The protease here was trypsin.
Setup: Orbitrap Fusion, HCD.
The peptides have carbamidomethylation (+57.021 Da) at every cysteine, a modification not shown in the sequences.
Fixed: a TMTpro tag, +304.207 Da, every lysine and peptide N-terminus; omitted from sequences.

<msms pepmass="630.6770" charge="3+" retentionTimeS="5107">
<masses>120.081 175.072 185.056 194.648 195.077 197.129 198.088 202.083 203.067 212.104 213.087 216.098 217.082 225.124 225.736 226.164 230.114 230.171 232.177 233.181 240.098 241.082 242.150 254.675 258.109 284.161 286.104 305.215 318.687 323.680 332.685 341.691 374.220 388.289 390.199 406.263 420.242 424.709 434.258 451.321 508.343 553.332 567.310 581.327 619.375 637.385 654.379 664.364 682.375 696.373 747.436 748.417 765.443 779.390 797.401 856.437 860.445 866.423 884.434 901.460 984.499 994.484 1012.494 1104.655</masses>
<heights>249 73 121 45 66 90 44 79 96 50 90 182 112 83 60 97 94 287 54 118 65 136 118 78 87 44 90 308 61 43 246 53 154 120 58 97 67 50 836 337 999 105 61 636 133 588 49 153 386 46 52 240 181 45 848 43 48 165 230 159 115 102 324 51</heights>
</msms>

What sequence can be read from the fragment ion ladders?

Precursor m/z = 630.6770, charge = 3+, neutral mass = 1889.009 Da.

Starting from water plus a proton (19.018), the y series reads from the C-terminus:
y1 451.321: +432.303 = K(+304.21)
y2 508.343: +57.022 = G
y3 637.385: +129.042 = E
y4 765.443: +128.058 = Q
Remaining mass between the last y ion and MH+: 1124.57 = a gap that this step does not resolve

b series, N-terminal end first, starting from the mass of a proton (1.007):
b1 434.258: +433.251 = E with the terminal +304.21
b2 581.327: +147.069 = F
b3 682.375: +101.048 = T
b4 797.401: +115.026 = D
b5 884.434: +87.033 = S
b6 1012.494: +128.060 = Q

From b 1012.494, y 765.443 and the neutral mass: 113.09 = L/I

Match: EFTDSQLQEGK, calculated mass 1889.003 Da. Caveat: nothing in these steps tells L from I.

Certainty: 99%
Peak identities:
| m/z | ion |
|---|---|
| 120.081 | Imm-F |
| 175.072 | int. DS-CO |
| 185.056 | int. DS-H2O |
| 198.088 | int. SQ-H2O |
| 203.067 | int. DS |
| 216.098 | int. SQ |
| 217.082 | int. TD |
| 226.164 | y1^2 |
| 230.114 | int. QE-CO |
| 240.098 | int. QE-H2O |
| 242.150 | int. QL |
| 254.675 | y2^2 |
| 258.109 | int. QE |
| 305.215 | cleaved tag |
| 374.220 | y4-H2O^2 |
| 406.263 | a1 |
| 434.258 | b1 |
| 451.321 | y1 |
| 508.343 | y2 |
| 553.332 | a2 |
| 581.327 | b2 |
| 619.375 | y3-H2O |
| 637.385 | y3 |
| 654.379 | a3 |
| 664.364 | b3-H2O |
| 682.375 | b3 |
| 747.436 | y4-H2O |
| 748.417 | y4-NH3 |
| 765.443 | y4 |
| 779.390 | b4-H2O |
| 797.401 | b4 |
| 856.437 | a5 |
| 866.423 | b5-H2O |
| 884.434 | b5 |
| 984.499 | a6 |
| 994.484 | b6-H2O |
| 1012.494 | b6 |